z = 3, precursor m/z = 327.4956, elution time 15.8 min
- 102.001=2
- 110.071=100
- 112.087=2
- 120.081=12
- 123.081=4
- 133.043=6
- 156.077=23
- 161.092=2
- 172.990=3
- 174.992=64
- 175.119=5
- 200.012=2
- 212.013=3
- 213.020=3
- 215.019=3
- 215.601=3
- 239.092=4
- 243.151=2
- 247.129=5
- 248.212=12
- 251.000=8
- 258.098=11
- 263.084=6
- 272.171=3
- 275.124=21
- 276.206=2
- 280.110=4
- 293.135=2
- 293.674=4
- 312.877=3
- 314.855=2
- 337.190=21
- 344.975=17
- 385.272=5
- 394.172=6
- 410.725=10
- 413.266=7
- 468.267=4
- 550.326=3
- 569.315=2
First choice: C[Carbamidomethyl]FSTGRPR
ID confidence: 0.99
Other candidates: nothing close
Mods: carbamidomethylation on C1
Chemical formula: C40H65N15O12S
Mass error: -0.8 ppm
Explained intensity: 19%
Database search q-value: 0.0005
Organism: Arabidopsis thaliana
Measured neutral mass: 979.465 Da
Fragment assignments: R-NH3 immonium at 112.09, F immonium at 120.08, a1 at 133.04, y1 at 175.12, y4^2 at 243.15, y2 at 272.17, a2 at 280.11, y5^2 at 293.67, y6^2 at 337.19, y7^2 at 410.73, y4-NH3 at 468.27, y5-NH3 at 569.32

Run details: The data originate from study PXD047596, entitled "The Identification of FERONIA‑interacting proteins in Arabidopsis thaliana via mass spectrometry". Taxon: Arabidopsis thaliana. The study aims to identify proteins that interact with the receptor-like kinase FERONIA in Arabidopsis thaliana. Proteins were immunoprecipitated from FER-GFP transgenic plants and compared with a GFP control pull-down by mass spectrometry. Digestion of the proteins employed trypsin. Spectra were recorded on Q Exactive HF-X using HCD fragmentation.